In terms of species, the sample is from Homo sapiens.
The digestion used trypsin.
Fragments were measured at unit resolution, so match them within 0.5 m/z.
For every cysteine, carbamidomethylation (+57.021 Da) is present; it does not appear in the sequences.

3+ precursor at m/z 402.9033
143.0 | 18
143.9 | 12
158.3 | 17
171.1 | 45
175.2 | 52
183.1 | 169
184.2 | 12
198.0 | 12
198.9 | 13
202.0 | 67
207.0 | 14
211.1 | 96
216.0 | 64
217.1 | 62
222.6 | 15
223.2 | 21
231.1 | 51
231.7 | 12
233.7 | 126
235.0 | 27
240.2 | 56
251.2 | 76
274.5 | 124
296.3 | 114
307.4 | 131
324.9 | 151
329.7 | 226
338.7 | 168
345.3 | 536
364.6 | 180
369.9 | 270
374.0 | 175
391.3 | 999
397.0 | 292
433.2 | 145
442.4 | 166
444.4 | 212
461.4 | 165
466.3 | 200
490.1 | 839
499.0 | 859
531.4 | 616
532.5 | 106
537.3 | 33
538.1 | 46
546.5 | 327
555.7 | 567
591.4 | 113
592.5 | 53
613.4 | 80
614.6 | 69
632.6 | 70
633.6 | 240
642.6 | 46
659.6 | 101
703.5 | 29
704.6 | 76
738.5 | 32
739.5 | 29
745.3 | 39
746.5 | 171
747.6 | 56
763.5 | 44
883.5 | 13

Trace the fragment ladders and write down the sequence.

Given a precursor m/z of 402.9033 and a charge of 3+, the neutral mass equals 1205.688 Da.

y series from the C-terminal end, starting value H2O + H+ (19.018):
y1 175.2: +156.2 = R
y3 345.3: +170.1 = possibly A + V, or G + L/I (order not shown)
y4 444.4: +99.1 = V
y5 531.4: +87.0 = S
y6 659.6: +128.2 = K/Q
y7 746.5: +86.9 = S
y8 883.5: +137.0 = H
Remaining mass between the last y ion and MH+: 323.2 = possibly C(+57.02) + Y, or H + W (order not shown)

Series: b; read from: N-terminus; start: a proton (1.007):
b2 211.1: +210.1 = possibly L/I + P (order not shown)
b4 461.4: +250.3 = possibly H + L/I, or S + Y (order not shown)
b ion 763.5: +302.1 = a gap that this step does not resolve

From b 211.1, y 883.5 and the neutral mass: 113.1 = L/I

Together the steps give <210.1>LHS(K/Q)SV<170.1>R, with each open stretch written as its mass. L stands for leucine or isoleucine, which have the same mass.

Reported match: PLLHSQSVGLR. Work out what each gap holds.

The gap of 210.1 is PL, calculated 210.137.
The gap of 170.1 is GL, calculated 170.106.
Total: 1205.688 Da calculated, 1205.688 Da from the precursor.

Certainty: 99%
Assignments: y1 175.2, y3 345.3, y4 444.4, y5 531.4, y6 659.6, y7 746.5, y7²⁺ 374.0, y8 883.5, y8²⁺ 442.4, y9²⁺ 499.0, y10²⁺ 555.7, b2 211.1, b4 461.4, b6²⁺ 338.7, b7 763.5, y9-H2O²⁺ 490.1, y10-H2O²⁺ 546.5, a3 296.3, precursor-H2O³⁺ 397.0, y5+i 532.5, y7+i 747.6